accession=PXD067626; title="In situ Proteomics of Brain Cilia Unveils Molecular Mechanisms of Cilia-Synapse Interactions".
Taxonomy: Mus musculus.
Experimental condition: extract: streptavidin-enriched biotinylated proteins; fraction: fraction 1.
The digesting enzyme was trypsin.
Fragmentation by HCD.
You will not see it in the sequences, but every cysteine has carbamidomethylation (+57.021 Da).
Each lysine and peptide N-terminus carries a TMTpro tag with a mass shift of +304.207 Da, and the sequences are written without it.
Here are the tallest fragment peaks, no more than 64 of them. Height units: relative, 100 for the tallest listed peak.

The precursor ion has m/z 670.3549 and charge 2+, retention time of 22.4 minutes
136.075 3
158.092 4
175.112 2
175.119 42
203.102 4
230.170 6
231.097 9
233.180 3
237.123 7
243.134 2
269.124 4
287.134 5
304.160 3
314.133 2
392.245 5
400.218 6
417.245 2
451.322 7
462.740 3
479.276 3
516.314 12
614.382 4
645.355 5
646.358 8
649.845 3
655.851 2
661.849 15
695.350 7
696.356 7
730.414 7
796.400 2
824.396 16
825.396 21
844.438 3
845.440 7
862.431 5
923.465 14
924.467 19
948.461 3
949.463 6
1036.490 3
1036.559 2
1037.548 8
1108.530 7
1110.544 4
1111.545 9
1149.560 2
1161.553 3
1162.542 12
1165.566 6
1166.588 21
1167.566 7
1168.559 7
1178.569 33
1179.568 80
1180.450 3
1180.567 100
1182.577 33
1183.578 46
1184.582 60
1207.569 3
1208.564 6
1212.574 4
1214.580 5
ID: SSSEEVLER (confidence 99%)
Modified residues: only the fixed ones | Elemental formula: C49[13C]7H95N13[15N]2O22 | Calculated monoisotopic mass: 1338.6952 Da | Error: +0.1 ppm | Intensity explained: 19% | Cleavages seen: 7 of 8 | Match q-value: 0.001 | Protein match: Sodium/hydrogen exchanger 7 (Slc9a7, Q8BLV3) | Location: 694-702 | Protein's organism: Mus musculus
Explained peaks: y1-17 158.092, y1 175.119, y2-17 287.134, y2 304.160, b1 392.245, y3-17 400.218, y3 417.245, b2 479.276, y4 516.314, y5 645.355, p-17^2 661.849, b4 695.350, a5 796.400, b5 824.396, b6 923.465, y8 948.461, b7 1036.559